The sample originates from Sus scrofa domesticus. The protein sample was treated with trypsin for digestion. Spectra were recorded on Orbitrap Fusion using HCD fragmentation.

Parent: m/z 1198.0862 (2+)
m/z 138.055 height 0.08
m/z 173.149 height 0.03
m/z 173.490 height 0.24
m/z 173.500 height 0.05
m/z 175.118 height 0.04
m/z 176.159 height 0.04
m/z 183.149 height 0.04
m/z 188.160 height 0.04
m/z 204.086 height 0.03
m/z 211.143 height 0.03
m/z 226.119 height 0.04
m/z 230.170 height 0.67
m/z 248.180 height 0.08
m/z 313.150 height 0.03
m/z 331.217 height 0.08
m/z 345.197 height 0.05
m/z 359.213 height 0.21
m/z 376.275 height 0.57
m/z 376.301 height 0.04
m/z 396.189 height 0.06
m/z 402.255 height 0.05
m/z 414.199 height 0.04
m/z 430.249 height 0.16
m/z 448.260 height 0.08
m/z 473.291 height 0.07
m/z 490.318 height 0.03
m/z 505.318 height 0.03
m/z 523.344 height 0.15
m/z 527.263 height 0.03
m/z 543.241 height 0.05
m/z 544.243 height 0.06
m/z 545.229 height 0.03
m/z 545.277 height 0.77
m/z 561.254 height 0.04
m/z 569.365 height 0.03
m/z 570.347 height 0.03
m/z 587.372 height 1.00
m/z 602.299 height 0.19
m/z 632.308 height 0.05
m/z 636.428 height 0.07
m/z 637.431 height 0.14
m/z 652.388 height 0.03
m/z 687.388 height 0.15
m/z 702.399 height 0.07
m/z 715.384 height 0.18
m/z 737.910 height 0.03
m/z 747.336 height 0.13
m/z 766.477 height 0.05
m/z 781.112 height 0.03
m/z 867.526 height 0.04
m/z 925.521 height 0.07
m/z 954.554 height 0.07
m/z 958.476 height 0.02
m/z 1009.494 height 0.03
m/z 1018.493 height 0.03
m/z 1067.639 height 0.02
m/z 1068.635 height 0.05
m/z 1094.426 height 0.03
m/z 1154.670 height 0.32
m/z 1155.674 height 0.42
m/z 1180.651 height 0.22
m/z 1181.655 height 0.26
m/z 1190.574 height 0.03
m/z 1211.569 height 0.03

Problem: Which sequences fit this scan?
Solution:
1. [+229.1629]-EAN[+0.9840]GLPLMESNC[+57.0215]FDPNK[+229.1629] (confidence 99%)

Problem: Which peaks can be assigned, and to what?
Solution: 183.15 (internal LP-CO) | 211.14 (internal LP) | 230.17 (tag ion) | 331.22 (a1) | 359.21 (b1) | 376.28 (y1) | 402.26 (a2) | 430.25 (b2) | 473.29 (y2-NH3) | 490.32 (y2) | 527.26 (b3-H2O) | 545.28 (b3) | 569.37 (y3-H2O) | 570.35 (y3-NH3) | 587.37 (y3) | 602.30 (b4) | 687.39 (a5) | 702.40 (y4) | 715.38 (b5) | 925.52 (b7) | 1009.49 (y6)

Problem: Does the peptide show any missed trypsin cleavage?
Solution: No missed sites.